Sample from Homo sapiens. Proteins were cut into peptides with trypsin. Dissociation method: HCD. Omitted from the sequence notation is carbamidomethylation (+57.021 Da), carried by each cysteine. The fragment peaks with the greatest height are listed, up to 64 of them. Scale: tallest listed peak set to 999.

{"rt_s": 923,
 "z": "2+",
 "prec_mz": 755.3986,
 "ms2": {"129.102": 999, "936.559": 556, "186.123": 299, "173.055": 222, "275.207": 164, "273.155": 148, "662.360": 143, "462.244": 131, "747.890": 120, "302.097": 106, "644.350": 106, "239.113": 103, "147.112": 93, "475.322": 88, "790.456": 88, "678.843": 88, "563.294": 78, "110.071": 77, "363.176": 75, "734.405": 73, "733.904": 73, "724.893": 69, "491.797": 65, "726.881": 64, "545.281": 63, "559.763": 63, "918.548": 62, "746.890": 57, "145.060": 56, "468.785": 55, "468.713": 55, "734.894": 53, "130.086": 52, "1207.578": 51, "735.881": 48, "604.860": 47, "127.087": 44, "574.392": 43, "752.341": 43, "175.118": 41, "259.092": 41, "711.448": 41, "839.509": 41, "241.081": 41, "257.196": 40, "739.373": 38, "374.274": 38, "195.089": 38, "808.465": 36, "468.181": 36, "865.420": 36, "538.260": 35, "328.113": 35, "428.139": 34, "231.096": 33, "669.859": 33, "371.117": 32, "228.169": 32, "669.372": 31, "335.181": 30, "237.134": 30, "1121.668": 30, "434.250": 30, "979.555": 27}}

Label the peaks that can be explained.
147.112 is y1; 275.207 is y2; 374.274 is y3; 475.322 is y4; 574.392 is y5; 711.448 is y6; 839.509 is y8; 936.559 is y9; 468.785 is y9²⁺; 1121.668 is y11; 604.860 is y12²⁺; 669.372 is y13²⁺; 173.055 is b1; 302.097 is b2; 468.713 is b9²⁺; 129.102 is y1-H2O; 130.086 is y1-NH3; 257.196 is y2-H2O; 918.548 is y9-H2O; 371.117 is b3-H2O; 428.139 is b4-H2O; 559.763 is b11-H2O²⁺; 145.060 is a1; 746.890 is parent-NH3²⁺; 273.155 is int(SGK); 363.176 is int(PGAH); 462.244 is int(PGAHV); 563.294 is int(PGAHVT); 110.071 is imm(H)

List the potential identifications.
[+43.0058]-EESGKPGAHVTVKK
Confidence: high, 90%

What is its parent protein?
Heterogeneous nuclear ribonucleoproteins A2/B1 (HNRNPA2B1, P22626), residues 100 to 113.